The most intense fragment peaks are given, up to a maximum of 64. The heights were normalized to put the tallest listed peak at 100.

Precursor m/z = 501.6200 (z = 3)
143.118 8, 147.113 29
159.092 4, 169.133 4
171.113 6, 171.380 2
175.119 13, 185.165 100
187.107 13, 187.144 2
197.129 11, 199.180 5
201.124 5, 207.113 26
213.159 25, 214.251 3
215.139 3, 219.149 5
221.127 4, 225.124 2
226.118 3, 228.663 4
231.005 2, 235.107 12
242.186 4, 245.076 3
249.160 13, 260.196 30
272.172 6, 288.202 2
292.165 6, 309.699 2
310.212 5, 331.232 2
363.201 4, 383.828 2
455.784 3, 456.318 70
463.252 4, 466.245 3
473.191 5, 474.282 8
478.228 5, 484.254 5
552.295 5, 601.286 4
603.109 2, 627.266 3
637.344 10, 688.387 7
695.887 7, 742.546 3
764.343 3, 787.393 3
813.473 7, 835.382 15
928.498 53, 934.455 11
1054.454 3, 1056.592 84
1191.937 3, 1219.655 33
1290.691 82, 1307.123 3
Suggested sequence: LVAYKDDEIPVLK 99%
PTMs: none; Molecular formula: C70H115N15O21; Calculated monoisotopic mass: 1501.8392 Da; Precursor error: -0.7 ppm; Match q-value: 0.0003; Taxon: Mus musculus; Precursor neutral mass: 1501.838 Da; Termini: one end was not made by the enzyme
Identified fragments:
mz,ion
143.118,int. VA-CO
147.113,y1+
169.133,int. PV-CO
171.113,int. VA
185.165,a2+
197.129,int. PV
207.113,int. AY-CO
213.159,b2+
228.663,y4++
235.107,int. AY
242.186,y2-H2O+
245.076,int. DE
260.196,y2+
292.165,int. YK
310.212,int. IPV
363.201,int. AYK
456.318,y4+
473.191,int. DDEI
478.228,int. AYKD
787.393,b7-H2O+
813.473,y7+
928.498,y8+
934.455,b8+
1056.592,y9+
1219.655,y10+
1290.691,y11+

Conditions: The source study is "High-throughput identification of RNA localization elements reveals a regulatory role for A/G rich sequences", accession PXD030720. organism=Mus musculus. Recorded for this sample: material: RNA pull-down eluate from differentiated neuronal cell lysate; extract: desthiobiotinylated RNA affinity purification. Enzymatic digestion was performed using trypsin. The mass spectrometer used for acquisition was Q Exactive HF. Charge deconvolution was applied to those fragments whose charge was readable.